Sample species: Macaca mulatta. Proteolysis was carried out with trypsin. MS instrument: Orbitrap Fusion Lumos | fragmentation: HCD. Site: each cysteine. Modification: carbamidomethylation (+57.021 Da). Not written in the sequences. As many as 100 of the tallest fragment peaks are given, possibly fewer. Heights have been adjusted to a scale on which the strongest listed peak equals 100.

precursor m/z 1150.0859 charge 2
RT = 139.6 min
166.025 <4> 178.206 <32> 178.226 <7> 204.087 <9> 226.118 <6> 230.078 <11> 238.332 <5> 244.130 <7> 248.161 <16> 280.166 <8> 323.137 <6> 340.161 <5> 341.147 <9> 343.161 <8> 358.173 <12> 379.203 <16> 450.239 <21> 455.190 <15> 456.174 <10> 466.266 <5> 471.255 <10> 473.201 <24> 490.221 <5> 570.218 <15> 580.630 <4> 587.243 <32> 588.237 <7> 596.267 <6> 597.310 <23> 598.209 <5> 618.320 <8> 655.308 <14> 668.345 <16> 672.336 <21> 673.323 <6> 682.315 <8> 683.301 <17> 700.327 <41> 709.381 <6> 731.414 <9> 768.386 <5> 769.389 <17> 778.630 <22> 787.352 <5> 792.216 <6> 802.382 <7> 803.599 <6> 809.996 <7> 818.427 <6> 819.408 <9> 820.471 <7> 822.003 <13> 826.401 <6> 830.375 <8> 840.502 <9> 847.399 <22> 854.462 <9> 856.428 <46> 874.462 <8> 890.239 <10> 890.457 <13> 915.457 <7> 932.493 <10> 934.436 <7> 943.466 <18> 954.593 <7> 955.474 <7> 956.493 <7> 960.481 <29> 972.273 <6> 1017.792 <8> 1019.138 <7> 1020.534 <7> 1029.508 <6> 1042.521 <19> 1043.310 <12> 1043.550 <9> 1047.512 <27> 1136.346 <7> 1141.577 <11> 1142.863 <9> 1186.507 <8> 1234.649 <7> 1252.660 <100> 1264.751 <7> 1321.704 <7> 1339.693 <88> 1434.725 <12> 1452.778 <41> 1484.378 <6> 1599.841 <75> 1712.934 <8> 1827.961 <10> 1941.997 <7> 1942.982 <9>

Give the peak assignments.
b2 at 230.078 | DK internal at 244.130 | y2 at 248.161 | b3-H2O at 340.161 | b3-NH3 at 341.147 | DNI internal at 343.161 | b3 at 358.173 | y3 at 379.203 | y4 at 450.239 | b4-H2O at 455.190 | b4-NH3 at 456.174 | KDNI internal at 471.255 | b4 at 473.201 | b5-NH3 at 570.218 | b5 at 587.243 | y5 at 597.310 | y12-NH3++ at 618.320 | y6 at 668.345 | a6 at 672.336 | b6-H2O at 682.315 | b6-NH3 at 683.301 | b6 at 700.327 | y7 at 769.389 | b7-NH3 at 830.375 | b7 at 847.399 | y8 at 856.428 | b8 at 960.481 | b9-H2O at 1029.508 | y10 at 1042.521 | b9 at 1047.512 | parent-NH3++ at 1141.577 | y12-H2O at 1234.649 | y12 at 1252.660 | y13 at 1339.693 | y14 at 1452.778 | y15 at 1599.841 | y16 at 1712.934 | y18 at 1941.997

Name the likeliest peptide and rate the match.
{"NDKDNIFLSPLSVSTAFAMTK": "near certain"}